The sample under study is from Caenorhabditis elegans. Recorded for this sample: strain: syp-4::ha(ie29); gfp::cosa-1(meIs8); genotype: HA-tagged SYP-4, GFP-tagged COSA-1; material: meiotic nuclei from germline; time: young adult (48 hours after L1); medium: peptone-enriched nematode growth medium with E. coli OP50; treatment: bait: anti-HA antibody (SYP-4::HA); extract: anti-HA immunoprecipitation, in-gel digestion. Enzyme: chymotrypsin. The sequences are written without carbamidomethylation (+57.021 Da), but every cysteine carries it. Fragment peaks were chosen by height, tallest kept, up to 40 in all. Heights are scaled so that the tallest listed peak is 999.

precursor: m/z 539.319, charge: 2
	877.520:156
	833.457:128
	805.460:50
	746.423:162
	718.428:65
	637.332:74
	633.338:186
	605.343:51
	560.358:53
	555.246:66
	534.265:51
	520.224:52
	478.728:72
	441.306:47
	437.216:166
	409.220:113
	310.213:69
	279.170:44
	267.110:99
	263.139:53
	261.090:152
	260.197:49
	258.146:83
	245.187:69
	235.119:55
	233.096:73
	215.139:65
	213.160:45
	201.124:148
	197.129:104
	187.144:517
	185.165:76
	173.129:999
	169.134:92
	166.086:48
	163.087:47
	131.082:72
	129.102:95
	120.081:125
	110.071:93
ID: SLGIEHPVIL (0.70)
Annotated peaks: 245.19: y2 +IL, 441.31: y4 +PV, 877.52: y8, 201.12: b2 +SL, 258.15: b3 +G, 637.33: b6 +IEH, 833.46: b8 +PV, 173.13: a2, 805.46: a8, 310.21: internal PVI, 437.22: internal GIEH, 110.07: imm H